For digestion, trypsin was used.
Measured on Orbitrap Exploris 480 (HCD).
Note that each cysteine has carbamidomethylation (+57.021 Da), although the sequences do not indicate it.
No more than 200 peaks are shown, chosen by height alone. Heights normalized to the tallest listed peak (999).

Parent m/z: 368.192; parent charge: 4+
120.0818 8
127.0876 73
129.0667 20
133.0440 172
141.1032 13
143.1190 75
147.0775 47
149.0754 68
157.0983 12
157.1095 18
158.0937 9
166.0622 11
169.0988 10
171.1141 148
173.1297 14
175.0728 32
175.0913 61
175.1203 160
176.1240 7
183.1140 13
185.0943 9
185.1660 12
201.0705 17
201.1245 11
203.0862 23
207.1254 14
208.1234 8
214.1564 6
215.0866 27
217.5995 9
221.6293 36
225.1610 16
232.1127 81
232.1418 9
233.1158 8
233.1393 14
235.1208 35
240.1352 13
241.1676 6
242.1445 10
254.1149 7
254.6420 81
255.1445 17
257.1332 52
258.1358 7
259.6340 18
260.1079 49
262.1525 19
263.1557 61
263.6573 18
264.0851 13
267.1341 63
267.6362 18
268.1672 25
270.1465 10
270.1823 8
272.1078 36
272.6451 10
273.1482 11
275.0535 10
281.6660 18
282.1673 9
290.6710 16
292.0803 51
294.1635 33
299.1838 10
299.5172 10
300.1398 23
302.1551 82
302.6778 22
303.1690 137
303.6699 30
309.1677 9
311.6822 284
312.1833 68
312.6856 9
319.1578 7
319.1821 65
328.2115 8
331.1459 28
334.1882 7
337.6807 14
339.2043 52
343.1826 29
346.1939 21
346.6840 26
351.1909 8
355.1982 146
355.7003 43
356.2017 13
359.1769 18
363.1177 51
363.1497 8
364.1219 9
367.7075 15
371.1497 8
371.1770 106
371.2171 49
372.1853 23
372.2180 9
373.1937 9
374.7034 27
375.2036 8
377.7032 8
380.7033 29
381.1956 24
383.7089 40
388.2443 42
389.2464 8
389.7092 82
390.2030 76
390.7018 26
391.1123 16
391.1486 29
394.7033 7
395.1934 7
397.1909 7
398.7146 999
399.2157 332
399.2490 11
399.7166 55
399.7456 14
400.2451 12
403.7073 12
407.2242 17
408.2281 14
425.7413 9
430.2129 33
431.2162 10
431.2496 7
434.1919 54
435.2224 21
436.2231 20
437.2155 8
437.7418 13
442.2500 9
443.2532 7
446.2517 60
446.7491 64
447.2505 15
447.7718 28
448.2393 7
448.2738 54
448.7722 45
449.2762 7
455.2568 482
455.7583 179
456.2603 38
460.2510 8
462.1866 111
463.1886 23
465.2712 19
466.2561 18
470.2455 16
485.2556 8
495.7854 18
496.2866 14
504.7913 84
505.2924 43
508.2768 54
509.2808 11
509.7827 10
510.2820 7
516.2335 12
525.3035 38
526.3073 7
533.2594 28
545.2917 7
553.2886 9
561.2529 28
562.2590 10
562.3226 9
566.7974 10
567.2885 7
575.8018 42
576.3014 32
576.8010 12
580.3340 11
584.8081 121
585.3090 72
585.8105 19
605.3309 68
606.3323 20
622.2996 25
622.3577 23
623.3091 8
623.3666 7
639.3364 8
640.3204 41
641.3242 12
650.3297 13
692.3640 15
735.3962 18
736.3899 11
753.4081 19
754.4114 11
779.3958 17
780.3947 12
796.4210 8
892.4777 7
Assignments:
| m/z | ion |
|---|---|
| 175.1203 | y1 +R |
| 388.2443 | y3 +GR |
| 525.3035 | y4 +H |
| 263.1557 | y4++ |
| 622.3577 | y5 +P |
| 311.6822 | y5++ |
| 208.1234 | y5+++ |
| 355.1982 | y6++ +S |
| 796.4210 | y7 +S |
| 398.7146 | y7++ |
| 455.2568 | y8++ +L |
| 504.7913 | y9++ +V |
| 584.8081 | y10++ +C |
| 390.2030 | y10+++ |
| 650.3297 | y11++ +M |
| 171.1141 | b2 +VA |
| 302.1551 | b3 +M |
| 462.1866 | b4 +C |
| 561.2529 | b5 +V |
| 157.1095 | y1-H2O |
| 158.0937 | y1-NH3 |
| 371.2171 | y3-NH3 |
| 508.2768 | y4-NH3 |
| 254.6420 | y4-NH3++ |
| 605.3309 | y5-NH3 |
| 303.1690 | y5-NH3++ |
| 692.3640 | y6-NH3 |
| 346.1939 | y6-H2O++ |
| 346.6840 | y6-NH3++ |
| 779.3958 | y7-NH3 |
| 389.7092 | y7-H2O++ |
| 892.4777 | y8-NH3 |
| 446.2517 | y8-H2O++ |
| 495.7854 | y9-H2O++ |
| 575.8018 | y10-H2O++ |
| 143.1190 | a2 |
| 434.1919 | a4 |
| 533.2594 | a5 |
| 147.0775 | int. SS-CO |
| 157.0983 | int. SP-CO |
| 173.1297 | int. LS-CO |
| 175.0728 | int. SS |
| 175.0913 | int. AM-CO |
| 183.1140 | int. LS-H2O |
| 185.0943 | int. SP |
| 201.1245 | int. LS |
| 203.0862 | int. AM |
| 207.1254 | int. PH-CO |
| 232.1127 | int. CV-CO |
| 235.1208 | int. PH |
| 260.1079 | int. CV |
| 264.0851 | int. MC-CO |
| 292.0803 | int. MC |
| 351.1909 | int. HGR |
| 363.1177 | int. AMC |
| 373.1937 | int. CVL |
| 391.1486 | int. MCV |
| 133.0440 | Imm-C(cam) |
| 176.1240 | y1 isotope |
| 233.1158 | int. CV-CO isotope |
| 255.1445 | y4-NH3++ isotope |
| 263.6573 | y4++ isotope |
| 303.6699 | y5-NH3++ isotope |
| 312.1833 | y5++ isotope |
| 312.6856 | y5++ 2nd isotope |
| 355.7003 | y6++ isotope |
| 356.2017 | y6++ 2nd isotope |
| 364.1219 | int. AMC isotope |
| 372.2180 | y3-NH3 isotope |
| 389.2464 | y3 isotope |
| 399.2157 | y7++ isotope |
| 399.7166 | y7++ 2nd isotope |
| 446.7491 | y8-H2O++ isotope |
| 447.2505 | y8-H2O++ 2nd isotope |
| 455.7583 | y8++ isotope |
| 456.2603 | y8++ 2nd isotope |
| 463.1886 | b4 isotope |
| 496.2866 | y9-H2O++ isotope |
| 505.2924 | y9++ isotope |
| 509.2808 | y4-NH3 isotope |
| 510.2820 | y4-NH3 2nd isotope |
| 526.3073 | y4 isotope |
| 562.2590 | b5 isotope |
| 576.3014 | y10-H2O++ isotope |
| 576.8010 | y10-H2O++ 2nd isotope |
| 585.3090 | y10++ isotope |
| 585.8105 | y10++ 2nd isotope |
| 606.3323 | y5-NH3 isotope |
| 623.3666 | y5 isotope |
| 780.3947 | y7-NH3 isotope |
Hits:
* VAMCVLSSPHGRR: very high
Backbone bonds with an ion: 10 of 12; Measured neutral mass: 1468.739 Da